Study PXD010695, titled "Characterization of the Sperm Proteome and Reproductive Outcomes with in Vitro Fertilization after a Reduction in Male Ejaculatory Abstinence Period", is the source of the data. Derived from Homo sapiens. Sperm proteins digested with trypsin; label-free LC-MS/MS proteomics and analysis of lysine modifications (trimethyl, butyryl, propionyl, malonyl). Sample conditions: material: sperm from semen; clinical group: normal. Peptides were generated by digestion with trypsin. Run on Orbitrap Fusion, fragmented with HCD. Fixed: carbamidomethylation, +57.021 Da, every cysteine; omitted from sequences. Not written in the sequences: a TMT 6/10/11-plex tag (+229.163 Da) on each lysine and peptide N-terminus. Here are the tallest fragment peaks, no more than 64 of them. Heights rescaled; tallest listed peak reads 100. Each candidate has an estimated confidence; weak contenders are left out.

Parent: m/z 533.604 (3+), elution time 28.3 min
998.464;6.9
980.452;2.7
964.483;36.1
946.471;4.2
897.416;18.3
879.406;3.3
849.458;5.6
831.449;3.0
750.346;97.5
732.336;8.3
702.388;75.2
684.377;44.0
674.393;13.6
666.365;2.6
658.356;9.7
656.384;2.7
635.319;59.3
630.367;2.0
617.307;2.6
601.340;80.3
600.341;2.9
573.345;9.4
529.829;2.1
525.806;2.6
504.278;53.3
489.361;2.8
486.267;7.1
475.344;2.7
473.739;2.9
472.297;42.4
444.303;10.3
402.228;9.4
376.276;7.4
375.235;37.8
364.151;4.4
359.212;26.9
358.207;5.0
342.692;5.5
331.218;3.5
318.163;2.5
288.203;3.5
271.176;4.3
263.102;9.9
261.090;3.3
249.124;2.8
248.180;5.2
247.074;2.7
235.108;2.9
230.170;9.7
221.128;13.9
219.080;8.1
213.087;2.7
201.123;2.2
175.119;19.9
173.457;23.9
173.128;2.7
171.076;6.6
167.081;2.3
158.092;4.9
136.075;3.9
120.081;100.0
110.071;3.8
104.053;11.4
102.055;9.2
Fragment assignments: 175.119 [y1]; 288.203 [y2]; 375.235 [y3]; 504.278 [y4]; 635.319 [y5]; 318.163 [y5++]; 750.346 [y6]; 897.416 [y7]; 998.464 [y8]; 359.212 [b1]; 472.297 [b2]; 601.340 [b3]; 702.388 [b4]; 849.458 [b5]; 964.483 [b6]; 158.092 [y1-NH3]; 271.176 [y2-NH3]; 358.207 [y3-NH3]; 486.267 [y4-H2O]; 617.307 [y5-H2O]; 732.336 [y6-H2O]; 879.406 [y7-H2O]; 980.452 [y8-H2O]; 684.377 [b4-H2O]; 831.449 [b5-H2O]; 946.471 [b6-H2O]; 331.218 [a1]; 444.303 [a2]; 573.345 [a3]; 674.393 [a4]; 173.128 [internal SL-CO]; 201.123 [internal SL]; 219.080 [internal DM-CO]; 221.128 [internal TF-CO]; 235.108 [internal FD-CO]; 247.074 [internal DM]; 249.124 [internal TF]; 261.090 [internal ME]; 263.102 [internal FD]; 364.151 [internal TFD]; 102.055 [E immonium]; 104.053 [M immonium]; 120.081 [F immonium]; 230.170 [whole tag]
Suggested sequence: EIETFDMESLR
Estimated probability: 0.99
Molecular formula: C66[13C]4H112N15[15N]O24S; Theoretical neutral mass: 1597.7861 Da; Intensity explained: 89%; Bond coverage: 10 of 10; Measured neutral mass: 1597.790 Da; Residues the ladder does not order: none